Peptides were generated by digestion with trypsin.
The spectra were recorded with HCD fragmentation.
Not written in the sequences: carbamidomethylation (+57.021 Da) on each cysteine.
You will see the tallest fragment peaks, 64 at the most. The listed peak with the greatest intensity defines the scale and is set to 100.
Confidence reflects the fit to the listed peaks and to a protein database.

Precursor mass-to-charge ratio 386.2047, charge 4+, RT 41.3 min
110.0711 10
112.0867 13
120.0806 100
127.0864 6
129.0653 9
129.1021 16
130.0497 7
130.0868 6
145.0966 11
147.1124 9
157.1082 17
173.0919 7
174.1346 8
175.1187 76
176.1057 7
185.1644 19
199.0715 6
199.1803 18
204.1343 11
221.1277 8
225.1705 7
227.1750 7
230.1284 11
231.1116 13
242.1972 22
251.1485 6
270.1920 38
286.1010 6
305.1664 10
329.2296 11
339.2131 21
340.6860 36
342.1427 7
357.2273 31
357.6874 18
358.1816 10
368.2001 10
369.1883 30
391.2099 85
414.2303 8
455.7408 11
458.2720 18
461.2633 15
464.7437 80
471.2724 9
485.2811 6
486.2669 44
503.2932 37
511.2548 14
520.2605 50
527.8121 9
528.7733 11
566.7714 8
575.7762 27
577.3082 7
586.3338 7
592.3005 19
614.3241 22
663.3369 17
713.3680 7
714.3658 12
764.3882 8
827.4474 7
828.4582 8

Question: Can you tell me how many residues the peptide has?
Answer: 12 residues long.

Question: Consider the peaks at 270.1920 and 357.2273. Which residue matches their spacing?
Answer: For a gap of 87.0353, the match is serine (S), with residue mass 87.0320.

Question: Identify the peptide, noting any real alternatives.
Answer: RISEQFTAMFRR (confident)

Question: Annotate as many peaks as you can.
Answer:
- imm(F), 120.0806
- y6++, 391.2099
- y7++, 464.7437
- y1, 175.1187
- y8-NH3++, 520.2605
- b4, 486.2669
- b2, 270.1920
- y5++, 340.6860
- b3, 357.2273
- b5, 614.3241
- a2, 242.1972
- b3-H2O, 339.2131
- y4-NH3, 592.3005
- a4, 458.2720
- y1-H2O, 157.1082
- y5-NH3, 663.3369
- y3-NH3, 461.2633
- imm(R-NH3), 112.0867
- y8++, 528.7733
- a3, 329.2296
- y7-H2O++, 455.7408
- internal-TA-CO, 145.0966
- y4++, 305.1664
- y6-NH3, 764.3882
- internal-TA, 173.0919
- a5, 586.3338
- b2-NH3++, 127.0864

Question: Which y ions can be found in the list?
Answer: y1, y4, y5, y6, y7 and y8.

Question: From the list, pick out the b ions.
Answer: b2, b3, b4 and b5.

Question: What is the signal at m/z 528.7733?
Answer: The m/z 528.7733 peak is y8++, meaning the last 8 residues (QFTAMFRR), charge 2+.